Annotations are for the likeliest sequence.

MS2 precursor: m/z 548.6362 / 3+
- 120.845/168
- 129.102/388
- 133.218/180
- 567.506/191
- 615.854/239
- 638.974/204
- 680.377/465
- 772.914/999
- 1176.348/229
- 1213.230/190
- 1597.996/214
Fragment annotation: 615.85 y11++ | 680.38 y12++ | 772.91 y14++ | 129.10 a2
Proposed sequence: VGQETTDRVVELGIK (low, 60%); something else (low, 40%)
Observed mass: 1642.887 Da

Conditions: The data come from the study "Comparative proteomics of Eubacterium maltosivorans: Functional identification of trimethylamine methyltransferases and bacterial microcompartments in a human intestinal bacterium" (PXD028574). This sample is of Eubacterium maltosivorans origin. Experimental condition: material: cells; medium: basal medium with 2.5 g/L peptone and 2.5 g/L yeast extract; time: late exponential phase. Enzymatic digestion was performed using trypsin. Instrument used: Orbitrap Exploris 480. Fragmentation used: HCD.